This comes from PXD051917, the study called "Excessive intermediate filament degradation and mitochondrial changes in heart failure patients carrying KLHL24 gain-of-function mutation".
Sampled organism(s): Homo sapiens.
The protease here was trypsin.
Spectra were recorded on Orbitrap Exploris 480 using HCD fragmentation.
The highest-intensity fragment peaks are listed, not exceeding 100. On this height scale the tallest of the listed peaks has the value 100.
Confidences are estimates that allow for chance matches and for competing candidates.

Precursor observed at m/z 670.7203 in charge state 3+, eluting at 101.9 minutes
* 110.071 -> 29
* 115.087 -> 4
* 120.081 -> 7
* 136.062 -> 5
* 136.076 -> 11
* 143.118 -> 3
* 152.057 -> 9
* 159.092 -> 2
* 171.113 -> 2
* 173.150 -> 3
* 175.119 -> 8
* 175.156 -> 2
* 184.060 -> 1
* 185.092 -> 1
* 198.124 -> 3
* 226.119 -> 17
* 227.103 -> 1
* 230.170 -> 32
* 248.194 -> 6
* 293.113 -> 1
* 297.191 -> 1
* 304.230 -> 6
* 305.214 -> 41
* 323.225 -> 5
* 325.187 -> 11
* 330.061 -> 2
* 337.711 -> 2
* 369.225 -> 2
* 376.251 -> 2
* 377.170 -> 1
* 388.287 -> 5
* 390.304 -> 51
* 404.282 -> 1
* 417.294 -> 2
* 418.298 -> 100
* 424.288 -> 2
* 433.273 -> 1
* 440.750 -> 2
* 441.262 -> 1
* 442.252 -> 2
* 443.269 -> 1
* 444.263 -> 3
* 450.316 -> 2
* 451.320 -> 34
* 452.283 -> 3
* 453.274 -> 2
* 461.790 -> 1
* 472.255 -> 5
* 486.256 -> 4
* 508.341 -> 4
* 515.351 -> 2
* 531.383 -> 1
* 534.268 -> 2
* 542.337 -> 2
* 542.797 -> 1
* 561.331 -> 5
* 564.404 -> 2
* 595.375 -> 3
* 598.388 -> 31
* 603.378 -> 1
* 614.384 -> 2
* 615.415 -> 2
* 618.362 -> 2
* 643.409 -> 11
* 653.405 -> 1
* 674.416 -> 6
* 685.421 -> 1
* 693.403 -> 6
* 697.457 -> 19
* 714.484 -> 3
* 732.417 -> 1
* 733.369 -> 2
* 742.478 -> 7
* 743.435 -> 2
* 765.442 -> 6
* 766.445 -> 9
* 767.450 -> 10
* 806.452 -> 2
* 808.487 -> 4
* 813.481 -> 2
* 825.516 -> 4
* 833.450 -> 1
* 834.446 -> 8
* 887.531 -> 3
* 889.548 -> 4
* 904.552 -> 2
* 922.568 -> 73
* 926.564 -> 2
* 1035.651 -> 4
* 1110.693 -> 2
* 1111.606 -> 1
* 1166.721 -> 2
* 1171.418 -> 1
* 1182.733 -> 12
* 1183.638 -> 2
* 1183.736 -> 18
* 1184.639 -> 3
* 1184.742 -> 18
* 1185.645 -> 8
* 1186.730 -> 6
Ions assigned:
451.320: y1
614.384: y2
685.421: y3
813.481: y5
926.564: y6
376.251: b1
433.273: b2
561.331: b4
674.416: b5
834.446: b6
486.256: b7(2+)
542.797: b8(2+)
806.452: a6
110.071: Imm-H
136.076: Imm-Y
305.214: whole tag
Rank 1: [TMTpro]-AGGALC[Carbamidomethyl]HILGAAYK[TMTpro] (confidence 0.90)
Modifications: a TMTpro tag on the N-terminus, carbamidomethylation on C6 and a TMTpro tag on K14
Calculated monoisotopic mass: 2009.1377 Da
Precursor error: +0.7 ppm
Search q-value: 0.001
From protein: SWI/SNF complex subunit SMARCC1 (SMARCC1, Q92922)
Location: 114-127
Precursor neutral mass: 2009.139 Da
Order not fixed by the main ion series: G3-A4, G10-A11